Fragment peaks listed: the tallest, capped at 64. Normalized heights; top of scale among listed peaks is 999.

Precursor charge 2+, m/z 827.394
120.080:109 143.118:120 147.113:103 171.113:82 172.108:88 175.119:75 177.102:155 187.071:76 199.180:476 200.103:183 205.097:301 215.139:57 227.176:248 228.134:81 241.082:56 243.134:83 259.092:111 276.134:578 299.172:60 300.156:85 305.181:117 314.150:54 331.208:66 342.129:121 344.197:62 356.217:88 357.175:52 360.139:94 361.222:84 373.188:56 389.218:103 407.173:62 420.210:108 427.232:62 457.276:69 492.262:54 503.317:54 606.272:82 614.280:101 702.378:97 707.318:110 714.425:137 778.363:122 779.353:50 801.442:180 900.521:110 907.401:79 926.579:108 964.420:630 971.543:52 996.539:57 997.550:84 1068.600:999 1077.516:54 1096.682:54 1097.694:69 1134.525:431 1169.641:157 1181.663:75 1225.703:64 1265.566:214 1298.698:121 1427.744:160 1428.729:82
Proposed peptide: GFALMGIGEATGEDSAK (99%)
PTMs: none | Calculated monoisotopic mass: 1652.7716 Da | Matched intensity: 40% | Backbone bonds with an ion: 12 of 16 | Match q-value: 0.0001 | From protein: Cell division protein FtsZ (ftsZ, Q9ZKM2) | Taxon: Helicobacter pylori | Neutral mass: 1652.773 Da
Explained peaks: y(1) = 147.113 | y(3) = 305.181 | y(4) = 420.210 | y(6) = 606.272 | y(7) = 707.318 | y(8) = 778.363 | y(9) = 907.401 | y(10) = 964.420 | y(12) = 1134.525 | y(13) = 1265.566 | b(2) = 205.097 | b(3) = 276.134 | b(4) = 389.218 | a(2) = 177.102 | a(4) = 361.222 | GIG internal = 228.134 | IGE internal = 300.156 | GIGE internal = 357.175 | ALMG internal = 373.188 | immonium F = 120.080
Another precursor seems to contribute: LIEETPAVVLEEGVR/2 at m/z 827.46, with y(1) = 175.119 | b(2) = 227.176 | y(3) = 331.208 | b(3) = 356.217 | y(6) = 702.378 | y(7) = 801.442 | y(10) = 1068.600 | y(12) = 1298.698 | y(13) = 1427.744

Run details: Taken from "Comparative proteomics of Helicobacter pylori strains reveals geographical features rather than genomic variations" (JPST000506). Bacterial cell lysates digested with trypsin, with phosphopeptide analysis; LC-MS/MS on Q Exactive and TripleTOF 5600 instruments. Experimental condition: organism: Helicobacter pylori. Digested with trypsin.